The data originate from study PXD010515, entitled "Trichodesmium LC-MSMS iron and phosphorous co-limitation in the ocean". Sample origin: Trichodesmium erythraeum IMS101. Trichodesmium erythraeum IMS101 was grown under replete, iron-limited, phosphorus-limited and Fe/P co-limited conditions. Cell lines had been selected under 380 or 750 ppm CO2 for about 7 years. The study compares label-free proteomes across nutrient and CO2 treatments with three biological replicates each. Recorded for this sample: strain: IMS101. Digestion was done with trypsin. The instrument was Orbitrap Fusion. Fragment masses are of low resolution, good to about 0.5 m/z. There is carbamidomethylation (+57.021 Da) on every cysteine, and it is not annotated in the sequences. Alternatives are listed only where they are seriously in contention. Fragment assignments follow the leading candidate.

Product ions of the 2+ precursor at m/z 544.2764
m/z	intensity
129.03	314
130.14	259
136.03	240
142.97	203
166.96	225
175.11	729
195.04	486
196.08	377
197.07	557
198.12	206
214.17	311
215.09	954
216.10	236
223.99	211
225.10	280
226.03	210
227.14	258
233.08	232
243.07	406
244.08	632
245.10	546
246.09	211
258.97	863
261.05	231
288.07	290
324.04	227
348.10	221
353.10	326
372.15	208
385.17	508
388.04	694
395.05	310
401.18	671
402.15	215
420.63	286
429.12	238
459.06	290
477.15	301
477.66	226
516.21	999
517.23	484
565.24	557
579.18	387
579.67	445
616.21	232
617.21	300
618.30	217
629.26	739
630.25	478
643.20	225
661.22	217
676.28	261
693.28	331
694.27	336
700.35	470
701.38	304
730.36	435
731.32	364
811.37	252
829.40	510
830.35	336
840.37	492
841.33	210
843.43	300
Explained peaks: 175.11 y1 +R, 288.07 y2 +L, 401.18 y3 +L, 516.21 y4 +D, 629.26 y5 +L, 700.35 y6 +A, 829.40 y7 +E, 258.97 b2 +(pyro)-QM(ox), 388.04 b3 +E, 459.06 b4 +A, 811.37 y7-H2O, 402.15 y3 M+1, 830.35 y7 M+1
First choice: (pyro)-QM(ox)EALDLLR, 99%
Mods: cyclisation to pyroglutamate on the N-terminus and oxidation on M2
Explained intensity: 29%
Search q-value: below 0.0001
Organism: Trichodesmium erythraeum
Observed mass: 1086.538 Da